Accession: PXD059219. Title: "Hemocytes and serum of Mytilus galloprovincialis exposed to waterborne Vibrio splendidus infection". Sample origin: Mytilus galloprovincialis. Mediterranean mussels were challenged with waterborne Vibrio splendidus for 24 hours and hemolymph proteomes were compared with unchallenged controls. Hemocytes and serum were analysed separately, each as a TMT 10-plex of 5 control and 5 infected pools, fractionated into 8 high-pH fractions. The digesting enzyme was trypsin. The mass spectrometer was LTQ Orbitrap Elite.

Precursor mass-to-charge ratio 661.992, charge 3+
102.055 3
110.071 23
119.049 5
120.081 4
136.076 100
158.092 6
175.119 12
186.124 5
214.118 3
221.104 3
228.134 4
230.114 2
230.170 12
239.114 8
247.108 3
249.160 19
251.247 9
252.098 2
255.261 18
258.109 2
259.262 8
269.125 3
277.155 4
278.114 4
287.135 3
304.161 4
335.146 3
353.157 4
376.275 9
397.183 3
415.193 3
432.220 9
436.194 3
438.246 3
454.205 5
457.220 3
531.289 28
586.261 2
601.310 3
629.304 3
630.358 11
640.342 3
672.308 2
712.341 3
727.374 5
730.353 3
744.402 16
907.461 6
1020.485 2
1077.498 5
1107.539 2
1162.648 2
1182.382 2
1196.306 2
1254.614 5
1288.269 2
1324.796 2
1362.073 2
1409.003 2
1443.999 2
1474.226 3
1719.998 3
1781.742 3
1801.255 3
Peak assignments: 102.055 imm(E), 110.071 imm(H), 120.081 imm(F), 136.076 imm(Y), 158.092 y(1)-NH3, 175.119 y(1), 186.124 internal NV-CO, 214.118 internal NV, 221.104 internal HT-H2O, 228.134 internal VQ, 230.114 internal QE-CO, 239.114 internal HT, 249.160 a(2), 258.109 internal QE, 277.155 b(2), 278.114 internal YN, 287.135 y(2)-NH3, 304.161 y(2), 335.146 internal SQH-H2O, 353.157 internal SQH, 415.193 y(3)-NH3, 432.220 y(3), 454.205 internal SQHT, 457.220 internal HTFA, 531.289 y(4), 601.310 a(5), 629.304 b(5), 630.358 y(5), 712.341 b(6)-H2O, 727.374 y(6)-NH3, 730.353 b(6), 744.402 y(6), 907.461 y(7), 1077.498 b(9), 1107.539 y(9), 1254.614 y(10)
Proposed peptide: YLSQHTFAEYNVVQER
Match confidence: 99%
Close rivals: nothing close
Chemical formula: C89H130N24O28; Theoretical neutral mass: 1982.9486 Da; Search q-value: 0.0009; Measured neutral mass: 1982.954 Da; Order not shown by the fragments: Y1-L2, S3-H5, A8-E9